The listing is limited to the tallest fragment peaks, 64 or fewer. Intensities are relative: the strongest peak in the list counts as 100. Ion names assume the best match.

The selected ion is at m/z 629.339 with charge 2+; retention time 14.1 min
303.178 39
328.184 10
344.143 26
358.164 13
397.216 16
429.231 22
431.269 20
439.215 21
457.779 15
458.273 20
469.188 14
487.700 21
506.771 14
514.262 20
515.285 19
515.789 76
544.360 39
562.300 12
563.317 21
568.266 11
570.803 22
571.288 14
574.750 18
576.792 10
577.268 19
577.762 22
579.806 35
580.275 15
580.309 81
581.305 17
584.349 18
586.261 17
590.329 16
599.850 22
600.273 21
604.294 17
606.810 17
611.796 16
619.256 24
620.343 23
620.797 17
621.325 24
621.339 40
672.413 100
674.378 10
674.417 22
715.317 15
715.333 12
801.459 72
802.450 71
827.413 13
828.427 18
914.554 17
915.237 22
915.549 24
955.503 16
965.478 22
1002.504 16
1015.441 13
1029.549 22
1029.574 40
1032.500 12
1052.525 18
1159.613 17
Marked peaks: 303.18 is y2+, 344.14 is b3+, 431.27 is y3+, 439.22 is b4-H2O+, 457.78 is y7++, 506.77 is y8-NH3++, 515.29 is y8++, 544.36 is y4+, 568.27 is b5-H2O+, 570.80 is y9-H2O++, 571.29 is y9-NH3++, 579.81 is y9++, 586.26 is b5+, 620.34 is precursor-H2O++, 672.41 is y5+, 801.46 is y6+, 827.41 is b7+, 914.55 is y7+, 955.50 is b8+, 1029.57 is y8+
First choice: VEDLEQLKQR [0.99]
PTMs: none
Formula: C53H92N16O19
Monoisotopic mass: 1256.6725 Da
Intensity explained: 37%
Cleavages seen: 8 of 9
From protein: Pericentrin (PCNT, O95613)
Residues: 498-507
Taxon: Homo sapiens
Observed mass: 1256.663 Da

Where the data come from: Organism: Homo sapiens. Sample details: strain: HIEC-6; treatment: control IgG pull-down; extract: immunoprecipitation. Digested with trypsin. Data were collected on Bruker Daltonics timsTOF series.